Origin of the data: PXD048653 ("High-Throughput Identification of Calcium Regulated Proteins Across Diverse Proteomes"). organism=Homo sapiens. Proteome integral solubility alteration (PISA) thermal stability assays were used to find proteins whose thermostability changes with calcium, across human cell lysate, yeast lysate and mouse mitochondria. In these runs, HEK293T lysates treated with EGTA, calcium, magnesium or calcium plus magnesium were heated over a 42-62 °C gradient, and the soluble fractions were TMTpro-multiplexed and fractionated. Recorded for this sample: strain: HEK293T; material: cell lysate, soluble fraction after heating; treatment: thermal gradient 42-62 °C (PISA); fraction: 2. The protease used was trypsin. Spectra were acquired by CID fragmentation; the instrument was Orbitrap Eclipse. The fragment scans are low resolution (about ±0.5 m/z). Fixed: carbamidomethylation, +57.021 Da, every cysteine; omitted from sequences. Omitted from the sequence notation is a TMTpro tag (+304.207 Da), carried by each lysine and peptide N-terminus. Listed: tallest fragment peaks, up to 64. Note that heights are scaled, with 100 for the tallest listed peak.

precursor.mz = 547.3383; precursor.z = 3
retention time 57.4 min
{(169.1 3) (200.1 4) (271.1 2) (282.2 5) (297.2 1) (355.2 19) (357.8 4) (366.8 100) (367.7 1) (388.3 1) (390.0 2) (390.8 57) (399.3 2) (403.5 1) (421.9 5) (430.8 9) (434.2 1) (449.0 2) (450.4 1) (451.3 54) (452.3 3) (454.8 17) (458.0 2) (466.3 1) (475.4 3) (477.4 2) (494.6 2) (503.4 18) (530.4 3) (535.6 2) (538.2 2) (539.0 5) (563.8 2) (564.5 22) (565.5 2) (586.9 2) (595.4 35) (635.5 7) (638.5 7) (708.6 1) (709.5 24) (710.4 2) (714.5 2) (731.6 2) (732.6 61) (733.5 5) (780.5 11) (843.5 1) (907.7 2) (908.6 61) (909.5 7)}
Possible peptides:
1) VAYAAQPALK - almost certain, 99%
Modifications: only the fixed ones
Chemical formula: C64[13C]14H128N14[15N]4O19
Calculated mass: 1638.9954 Da
Mass error: -1.4 ppm
Matched intensity: 90%
Bond coverage: 8 of 9
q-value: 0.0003
Taxon: Homo sapiens
Peak assignments:
b4++: 355.2
y4++: 366.8
b5++: 390.8
y5++: 430.8
y1: 451.3
y1 13C: 452.3
b6++: 454.8
b2: 475.4
b7++: 503.4
b8++: 539.0
y2: 564.5
y2 13C: 565.5
b9++: 595.4
y3: 635.5
b3: 638.5
b4: 709.5
b4 13C: 710.4
y4-H2O: 714.5
y4: 732.6
y4 13C: 733.5
b5: 780.5
b6: 908.6
b6 13C: 909.5